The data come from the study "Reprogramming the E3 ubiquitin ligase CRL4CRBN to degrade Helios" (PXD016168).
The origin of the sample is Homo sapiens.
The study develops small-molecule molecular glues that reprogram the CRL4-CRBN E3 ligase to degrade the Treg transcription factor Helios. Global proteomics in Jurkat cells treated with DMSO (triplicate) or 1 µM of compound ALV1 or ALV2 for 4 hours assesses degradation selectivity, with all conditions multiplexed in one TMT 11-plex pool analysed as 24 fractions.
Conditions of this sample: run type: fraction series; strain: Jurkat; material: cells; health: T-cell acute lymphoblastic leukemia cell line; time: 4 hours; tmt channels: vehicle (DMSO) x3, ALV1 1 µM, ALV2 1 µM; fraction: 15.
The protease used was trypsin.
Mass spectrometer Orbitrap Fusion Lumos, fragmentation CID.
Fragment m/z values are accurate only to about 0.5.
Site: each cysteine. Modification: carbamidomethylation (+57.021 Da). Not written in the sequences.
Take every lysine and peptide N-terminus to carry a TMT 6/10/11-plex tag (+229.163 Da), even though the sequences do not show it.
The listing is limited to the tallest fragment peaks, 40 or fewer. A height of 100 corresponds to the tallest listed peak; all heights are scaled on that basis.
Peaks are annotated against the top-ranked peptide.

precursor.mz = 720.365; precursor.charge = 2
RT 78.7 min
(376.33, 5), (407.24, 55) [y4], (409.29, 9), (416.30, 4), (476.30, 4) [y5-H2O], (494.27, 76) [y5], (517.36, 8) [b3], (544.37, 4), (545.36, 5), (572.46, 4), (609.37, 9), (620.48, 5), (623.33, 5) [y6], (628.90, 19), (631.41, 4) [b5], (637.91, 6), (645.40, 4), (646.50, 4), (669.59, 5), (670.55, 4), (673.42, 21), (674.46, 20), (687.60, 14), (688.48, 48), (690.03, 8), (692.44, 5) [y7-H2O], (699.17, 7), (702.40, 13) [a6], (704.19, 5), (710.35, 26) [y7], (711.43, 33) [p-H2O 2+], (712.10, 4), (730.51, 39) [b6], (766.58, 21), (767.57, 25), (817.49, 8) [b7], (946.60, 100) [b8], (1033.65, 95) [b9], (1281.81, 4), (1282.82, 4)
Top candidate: VTSGGVSESPSGF
Posterior probability: 99%
Close rivals: nothing close
Modifications: only the fixed ones
Calculated mass: 1438.7143 Da
Share of listed intensity explained: 64%
Cleavages seen: 6 of 12
Protein match: Serine/threonine-protein kinase Chk1 (CHEK1, O14757)
Residues: 278-290
Organism: Homo sapiens
Neutral mass: 1438.715 Da